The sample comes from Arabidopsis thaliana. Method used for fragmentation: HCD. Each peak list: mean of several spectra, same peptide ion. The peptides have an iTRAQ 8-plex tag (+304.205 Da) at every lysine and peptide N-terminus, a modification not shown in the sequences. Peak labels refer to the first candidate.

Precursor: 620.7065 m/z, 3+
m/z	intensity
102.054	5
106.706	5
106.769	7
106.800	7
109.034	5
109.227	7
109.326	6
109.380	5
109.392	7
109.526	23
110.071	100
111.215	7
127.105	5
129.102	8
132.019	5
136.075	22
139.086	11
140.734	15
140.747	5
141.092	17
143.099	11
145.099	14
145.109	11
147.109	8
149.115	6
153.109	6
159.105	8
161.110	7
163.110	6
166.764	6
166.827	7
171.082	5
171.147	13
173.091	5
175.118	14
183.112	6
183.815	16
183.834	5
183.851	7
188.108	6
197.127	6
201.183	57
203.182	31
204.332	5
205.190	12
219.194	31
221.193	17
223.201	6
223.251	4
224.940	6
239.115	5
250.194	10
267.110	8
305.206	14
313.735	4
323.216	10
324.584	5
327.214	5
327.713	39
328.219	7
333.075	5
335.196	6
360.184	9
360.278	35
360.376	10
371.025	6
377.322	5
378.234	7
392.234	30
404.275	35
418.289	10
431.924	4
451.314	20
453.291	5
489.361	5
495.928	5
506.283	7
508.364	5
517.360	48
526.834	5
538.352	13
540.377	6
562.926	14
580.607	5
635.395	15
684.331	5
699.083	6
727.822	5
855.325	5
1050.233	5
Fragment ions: 102.054 immonium E | 110.071 immonium H | 305.206 tag ion | 327.713 b3++ | 328.219 b3++ M+1 | 392.234 b4++ | 404.275 b1 | 451.314 y1 | 489.361 a2 | 506.283 b6++ | 517.360 b2 | 538.352 y2 | 635.395 y3
Leading candidate: VLHELDTLPSK (0.99)
Elemental formula: C70[13C]14H142N20[15N]2O24 | Explained intensity: 32% | Bond coverage: 8 of 10 | Source protein: Glutamate decarboxylase 2 (GAD2, Q42472) | Protein positions: 439-449 | Protein's organism: Arabidopsis thaliana | Order not fixed by the main ion series: L5-D6, T7-L8